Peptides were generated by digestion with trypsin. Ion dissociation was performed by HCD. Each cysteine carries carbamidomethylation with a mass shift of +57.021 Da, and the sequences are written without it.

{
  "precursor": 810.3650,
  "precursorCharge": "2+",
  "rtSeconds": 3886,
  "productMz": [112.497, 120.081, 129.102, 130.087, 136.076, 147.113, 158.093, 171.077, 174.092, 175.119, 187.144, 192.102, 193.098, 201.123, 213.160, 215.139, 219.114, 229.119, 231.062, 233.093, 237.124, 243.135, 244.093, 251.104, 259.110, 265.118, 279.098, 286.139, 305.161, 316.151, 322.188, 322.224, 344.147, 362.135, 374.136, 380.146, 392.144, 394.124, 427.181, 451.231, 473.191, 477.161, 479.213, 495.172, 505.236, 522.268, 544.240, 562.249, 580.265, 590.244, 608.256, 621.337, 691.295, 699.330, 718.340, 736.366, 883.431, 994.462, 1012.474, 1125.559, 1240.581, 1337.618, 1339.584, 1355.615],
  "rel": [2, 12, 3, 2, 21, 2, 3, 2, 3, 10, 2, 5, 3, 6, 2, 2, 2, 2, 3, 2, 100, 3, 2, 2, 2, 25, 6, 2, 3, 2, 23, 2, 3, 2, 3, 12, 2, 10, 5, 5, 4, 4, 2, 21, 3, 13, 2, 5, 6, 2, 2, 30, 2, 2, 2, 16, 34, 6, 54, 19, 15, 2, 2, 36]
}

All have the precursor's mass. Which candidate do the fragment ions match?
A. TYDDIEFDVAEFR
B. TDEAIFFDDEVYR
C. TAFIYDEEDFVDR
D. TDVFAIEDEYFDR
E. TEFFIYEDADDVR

Answer: A
Matched ions (b and y): 15 for A, 1 for B, 1 for C, 2 for D and 1 for E.

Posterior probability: 0.99
Ions assigned: Imm-F at 120.081 | Imm-Y at 136.076 | y_1-NH3+ at 158.093 | y_1+ at 175.119 | DI-CO internal at 201.123 | IE-CO internal at 215.139 | DI internal at 229.119 | DD internal at 231.062 | a_2+ at 237.124 | IE internal at 243.135 | YD-CO internal at 251.104 | b_2+ at 265.118 | YD internal at 279.098 | DVA internal at 286.139 | y_2-NH3+ at 305.161 | y_2+ at 322.188 | DDI internal at 344.147 | b_3-H2O+ at 362.135 | EFD-H2O internal at 374.136 | b_3+ at 380.146 | EFD internal at 392.144 | YDD internal at 394.124 | y_3+ at 451.231 | DDIE internal at 473.191 | b_4-H2O+ at 477.161 | b_4+ at 495.172 | y_4-NH3+ at 505.236 | y_4+ at 522.268 | a_5+ at 580.265 | b_5-H2O+ at 590.244 | b_5+ at 608.256 | y_5+ at 621.337 | y_6+ at 736.366 | y_7+ at 883.431 | y_8-H2O+ at 994.462 | y_8+ at 1012.474 | y_9+ at 1125.559 | y_10+ at 1240.581 | y_11+ at 1355.615